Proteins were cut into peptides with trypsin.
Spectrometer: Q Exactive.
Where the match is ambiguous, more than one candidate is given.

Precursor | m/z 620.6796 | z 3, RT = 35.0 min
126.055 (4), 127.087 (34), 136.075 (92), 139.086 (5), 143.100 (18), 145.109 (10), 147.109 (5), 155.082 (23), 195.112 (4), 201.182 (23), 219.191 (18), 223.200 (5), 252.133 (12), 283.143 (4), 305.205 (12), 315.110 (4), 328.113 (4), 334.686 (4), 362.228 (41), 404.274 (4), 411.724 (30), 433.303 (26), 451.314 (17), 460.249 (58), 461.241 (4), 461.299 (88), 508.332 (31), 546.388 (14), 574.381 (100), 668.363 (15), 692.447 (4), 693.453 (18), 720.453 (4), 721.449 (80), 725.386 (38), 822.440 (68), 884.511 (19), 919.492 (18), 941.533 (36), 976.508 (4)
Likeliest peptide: [iTRAQ8plex]-GVLFYGPPGC[Carbamidomethyl]GK[iTRAQ8plex] 0.99
Modified residues: an iTRAQ 8-plex tag on the N-terminus, carbamidomethylation on C10 and an iTRAQ 8-plex tag on K12
Chemical formula: C72[13C]14H134N20[15N]2O21S
Theoretical neutral mass: 1859.0225 Da
Error: -3.0 ppm
Matched intensity: 88%
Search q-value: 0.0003
Measured neutral mass: 1859.017 Da
Order not shown by the fragments: none
Fragment ions: 127.087 -> int GP-CO | 136.075 -> imm. Y | 155.082 -> int GP | 195.112 -> int PP | 252.133 -> int GPP | 315.110 -> int PGC[Carbamidomethyl] | 334.686 -> y3^2+ | 362.228 -> b1 | 411.724 -> y5^2+ | 433.303 -> a2 | 451.314 -> y1 | 460.249 -> y6^2+ | 461.299 -> b2 | 508.332 -> y2 | 546.388 -> a3 | 574.381 -> b3 | 668.363 -> y3 | 693.453 -> a4 | 721.449 -> b4 | 725.386 -> y4 | 822.440 -> y5 | 884.511 -> b5 | 919.492 -> y6 | 941.533 -> b6 | 976.508 -> y7